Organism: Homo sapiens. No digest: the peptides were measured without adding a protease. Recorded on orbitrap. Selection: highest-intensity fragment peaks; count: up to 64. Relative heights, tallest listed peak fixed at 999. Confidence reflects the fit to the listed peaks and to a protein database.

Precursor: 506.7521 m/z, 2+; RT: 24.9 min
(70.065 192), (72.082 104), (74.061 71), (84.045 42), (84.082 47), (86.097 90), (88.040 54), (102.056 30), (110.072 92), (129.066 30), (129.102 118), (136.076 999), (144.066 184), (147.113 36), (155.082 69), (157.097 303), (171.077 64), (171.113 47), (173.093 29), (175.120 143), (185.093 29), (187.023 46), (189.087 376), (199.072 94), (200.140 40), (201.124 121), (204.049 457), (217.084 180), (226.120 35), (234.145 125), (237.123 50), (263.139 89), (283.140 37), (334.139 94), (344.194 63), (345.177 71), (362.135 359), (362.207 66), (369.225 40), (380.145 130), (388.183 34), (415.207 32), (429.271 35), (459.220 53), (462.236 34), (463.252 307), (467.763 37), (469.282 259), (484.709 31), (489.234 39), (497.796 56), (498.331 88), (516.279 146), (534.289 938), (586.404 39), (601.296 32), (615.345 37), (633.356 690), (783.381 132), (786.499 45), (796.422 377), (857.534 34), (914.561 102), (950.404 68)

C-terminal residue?
Lysine [K].

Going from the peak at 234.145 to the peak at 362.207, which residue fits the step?
Here the gap is 128.062, a match for glutamine (Q) with its residue mass of 128.059.

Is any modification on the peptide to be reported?
No, none to report.

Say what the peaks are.
ion	m/z
y1 +K	147.113
y2 +S	234.145
y3 +Q	362.207
y4 +T	463.252
y5 +A	534.289
y6 +V	633.356
y7 +Y	796.422
b2 +DT	217.084
b3 +Y	380.145
y1-H2O	129.102
y3-H2O	344.194
y3-NH3	345.177
y5-H2O	516.279
y6-H2O	615.345
b2-H2O	199.072
b3-H2O	362.135
a1	88.040
a2	189.087
internal-AT-H2O	155.082
internal-VA	171.113
internal-AT	173.093
internal-YV	263.139
internal-ATQS	388.183
imm. V	72.082
imm. T	74.061
imm. Q-NH3	84.045
imm. K-NH3	84.082
imm. Y	136.076

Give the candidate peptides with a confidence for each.
DTYVATQSK 99%

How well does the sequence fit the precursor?
Calculation gives m/z 506.7509, hence an error of +2.3 ppm.